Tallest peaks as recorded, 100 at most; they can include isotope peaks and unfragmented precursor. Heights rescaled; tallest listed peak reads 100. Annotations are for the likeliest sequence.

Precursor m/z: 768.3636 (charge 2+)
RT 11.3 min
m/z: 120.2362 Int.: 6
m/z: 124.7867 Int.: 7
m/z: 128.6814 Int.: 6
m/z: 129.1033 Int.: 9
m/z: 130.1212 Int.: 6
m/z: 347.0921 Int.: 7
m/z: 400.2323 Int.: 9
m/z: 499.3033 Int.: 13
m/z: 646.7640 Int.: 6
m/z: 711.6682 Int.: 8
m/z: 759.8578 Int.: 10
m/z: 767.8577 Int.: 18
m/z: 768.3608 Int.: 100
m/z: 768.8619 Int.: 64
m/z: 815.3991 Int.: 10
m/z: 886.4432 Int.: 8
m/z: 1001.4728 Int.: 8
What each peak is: [(400.23, "y3"), (499.30, "y4"), (759.86, "parent-NH3^2"), (768.36, "parent^2"), (768.86, "parent^2 M+1"), (815.40, "y8"), (886.44, "y9"), (1001.47, "y10")]
Assignment: KDYQDAGGSDVPQR, very likely
Precursor mass error: +7.4 ppm
Intensity explained: 76%
Bond coverage: 5 of 13
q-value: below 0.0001
Neutral mass: 1534.713 Da
Order not shown by the fragments: K1-Q4, G7-D10, P12-R14

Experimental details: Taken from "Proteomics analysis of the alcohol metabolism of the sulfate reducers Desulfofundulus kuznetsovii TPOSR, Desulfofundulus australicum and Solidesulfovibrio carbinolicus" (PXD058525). Sample conditions: material: cells; genotype: wild type; treatment: electron donor: methanol; dose: 20 mM; medium: sulfate basal medium with cobalt and vitamin B12; time: mid-exponential phase. The proteins were cleaved with trypsin. Tandem mass spectra were obtained on Orbitrap Exploris 480 by means of HCD fragmentation.